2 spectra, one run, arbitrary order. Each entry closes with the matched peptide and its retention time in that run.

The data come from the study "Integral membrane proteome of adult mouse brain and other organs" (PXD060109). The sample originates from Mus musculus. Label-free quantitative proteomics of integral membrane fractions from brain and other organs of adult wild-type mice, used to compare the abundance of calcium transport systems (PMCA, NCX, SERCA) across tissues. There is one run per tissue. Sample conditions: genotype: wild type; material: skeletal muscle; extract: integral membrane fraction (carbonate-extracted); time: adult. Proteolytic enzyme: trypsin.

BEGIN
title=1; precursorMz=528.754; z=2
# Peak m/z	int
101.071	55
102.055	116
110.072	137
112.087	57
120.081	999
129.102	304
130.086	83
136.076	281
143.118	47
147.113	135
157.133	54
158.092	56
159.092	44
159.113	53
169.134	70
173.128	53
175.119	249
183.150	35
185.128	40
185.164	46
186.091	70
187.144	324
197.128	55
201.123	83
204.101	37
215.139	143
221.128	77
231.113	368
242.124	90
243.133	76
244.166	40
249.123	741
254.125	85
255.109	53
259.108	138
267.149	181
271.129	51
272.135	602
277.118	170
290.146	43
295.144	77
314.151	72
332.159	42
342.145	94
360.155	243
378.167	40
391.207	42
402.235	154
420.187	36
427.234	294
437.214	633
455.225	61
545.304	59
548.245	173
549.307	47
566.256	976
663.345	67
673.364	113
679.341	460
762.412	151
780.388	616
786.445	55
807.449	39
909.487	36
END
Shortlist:
- EFTLEFS[+27.9949]R - high, 90%
Peak labels: 102.055 [a1], 112.087 [imm R-NH3], 120.081 [imm F], 158.092 [y1-NH3], 175.119 [y1], 187.144 [internal TL-CO], 197.128 [internal TL-H2O], 215.139 [internal TL], 243.133 [internal LE], 249.123 [a2], 259.108 [b2-H2O], 272.135 [y2-H2O], 277.118 [b2], 290.146 [y2], 360.155 [b3-H2O], 378.167 [b3], 420.187 [y3-NH3], 437.214 [y3], 455.225 [y7-H2O++], 548.245 [y4-H2O], 566.256 [y4], 679.341 [y5], 780.388 [y6]
tR = 104.4 min

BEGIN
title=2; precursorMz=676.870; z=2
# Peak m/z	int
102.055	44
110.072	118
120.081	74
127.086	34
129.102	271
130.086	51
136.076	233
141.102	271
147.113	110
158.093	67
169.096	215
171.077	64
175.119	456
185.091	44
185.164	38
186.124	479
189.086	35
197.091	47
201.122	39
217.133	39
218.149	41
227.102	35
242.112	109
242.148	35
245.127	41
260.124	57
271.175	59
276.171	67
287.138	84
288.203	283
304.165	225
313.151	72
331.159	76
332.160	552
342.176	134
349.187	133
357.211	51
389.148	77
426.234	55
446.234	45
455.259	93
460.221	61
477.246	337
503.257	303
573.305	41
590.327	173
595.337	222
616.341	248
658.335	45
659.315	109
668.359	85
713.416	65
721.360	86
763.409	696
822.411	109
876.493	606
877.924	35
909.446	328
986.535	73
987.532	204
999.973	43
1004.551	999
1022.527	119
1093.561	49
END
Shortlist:
- YK[+57.0215]QIFLGGVDR - high, 85%
Peak labels: 120.081 [imm F], 136.076 [imm Y], 158.093 [y1-NH3], 175.119 [y1], 242.148 [internal QI], 332.160 [b2-NH3], 349.187 [b2], 446.234 [y4], 460.221 [b3-NH3], 477.246 [b3], 503.257 [y5], 573.305 [b4-NH3], 590.327 [b4], 595.337 [y10++], 616.341 [y6], 668.359 [precursor-NH3++], 763.409 [y7], 876.493 [y8], 986.535 [y9-H2O], 987.532 [y9-NH3], 1004.551 [y9]
tR = 73.6 min